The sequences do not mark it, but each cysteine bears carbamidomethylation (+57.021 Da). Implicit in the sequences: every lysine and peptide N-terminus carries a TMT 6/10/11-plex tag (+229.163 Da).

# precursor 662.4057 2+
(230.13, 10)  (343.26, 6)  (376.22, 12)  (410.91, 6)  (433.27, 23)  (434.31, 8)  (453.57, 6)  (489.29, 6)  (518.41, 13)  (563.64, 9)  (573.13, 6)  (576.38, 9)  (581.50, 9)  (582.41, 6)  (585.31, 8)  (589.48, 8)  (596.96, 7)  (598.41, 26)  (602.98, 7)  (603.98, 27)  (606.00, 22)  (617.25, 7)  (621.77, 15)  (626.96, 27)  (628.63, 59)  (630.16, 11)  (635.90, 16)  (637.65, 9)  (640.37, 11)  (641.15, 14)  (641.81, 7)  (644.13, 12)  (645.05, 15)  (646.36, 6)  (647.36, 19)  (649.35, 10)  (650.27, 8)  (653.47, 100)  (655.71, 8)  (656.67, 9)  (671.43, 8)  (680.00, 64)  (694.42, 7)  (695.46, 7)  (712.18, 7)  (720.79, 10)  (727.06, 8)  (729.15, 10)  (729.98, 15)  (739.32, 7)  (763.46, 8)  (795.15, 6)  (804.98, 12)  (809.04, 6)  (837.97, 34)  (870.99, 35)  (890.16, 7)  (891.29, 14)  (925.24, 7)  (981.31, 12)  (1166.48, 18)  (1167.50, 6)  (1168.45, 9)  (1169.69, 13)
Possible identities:
1) LNQYSLK (prob. 0.90)
Elemental formula: C55[13C]8H104N12[15N]2O16 | Theoretical neutral mass: 1322.7964 Da | Matched intensity: 17% | Bond coverage: 5 of 6 | Protein match: TBC1 domain family member 8 (Tbc1d8, Q9Z1A9) | Position in protein: 1111-1117 | Neutral mass: 1322.797 Da | Residues the ladder does not order: N2-Q3
Marked peaks:
m/z 376.22: y1
m/z 489.29: y2
m/z 576.38: y3
m/z 739.32: y4
m/z 981.31: y6
m/z 343.26: b1
m/z 585.31: b3
m/z 653.47: precursor-H2O++

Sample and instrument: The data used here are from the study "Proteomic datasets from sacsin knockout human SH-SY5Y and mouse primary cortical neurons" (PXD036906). The sample originates from Mus musculus. Protein cleavage by trypsin. MS/MS fragmentation: CID. Fragment masses are of low resolution, good to about 0.5 m/z.